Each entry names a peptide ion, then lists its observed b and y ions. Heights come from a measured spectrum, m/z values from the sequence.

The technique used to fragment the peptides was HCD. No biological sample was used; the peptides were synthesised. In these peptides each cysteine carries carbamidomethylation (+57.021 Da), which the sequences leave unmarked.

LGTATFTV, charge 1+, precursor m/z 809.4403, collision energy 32
118.086   120 y1
171.113   60 b2
219.134   709 y2
272.160   999 b3
343.198   549 b4
366.202   140 y3
444.245   340 b5
467.250   90 y4
591.314   220 b6
692.361   140 b7

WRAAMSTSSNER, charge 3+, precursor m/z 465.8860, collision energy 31
175.119   190 y1
243.135   50 b4^2
253.122   20 y4^2
296.638   40 y5^2
304.162   60 y2
308.655   30 b5^2
343.188   40 b2
347.162   20 y6^2
352.171   30 b6^2
414.225   60 b3
418.204   250 y3
485.262   619 b4
505.237   709 y4
592.269   999 y5
605.286   20 y11^2
616.302   480 b5
693.316   250 y6
703.334   240 b6
780.348   180 y7
804.382   60 b7
891.414   10 b8

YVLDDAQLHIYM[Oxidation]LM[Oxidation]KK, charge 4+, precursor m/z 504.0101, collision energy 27
147.113   20 y1
263.139   300 b2
275.208   30 y2
469.921   40 y11^3
508.263   60 y12^3
535.327   10 y4
546.606   140 y13^3
548.288   60 y8^2
584.300   709 y14^3
604.830   90 y9^2
606.277   10 b5
617.323   30 y15^3
668.859   80 y10^2
682.363   30 y5
704.378   190 y11^2
761.891   689 y12^2
819.405   999 y13^2
845.426   20 y6
875.947   70 y14^2
958.510   20 y7
1095.569   20 y8

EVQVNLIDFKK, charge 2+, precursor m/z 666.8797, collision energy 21
147.113   153 y1
229.118   236 b2
275.208   111 y2
357.177   486 b3
422.276   333 y3
456.245   208 b4
488.795   28 y8^2
537.303   319 y4
552.824   999 y9^2
570.288   69 b5
602.358   180 y10^2
650.387   319 y5
683.372   208 b6
763.471   180 y6
796.456   111 b7
877.514   721 y7
911.483   125 b8
976.583   555 y8
1058.552   69 b9
1104.641   416 y9
1186.647   55 b10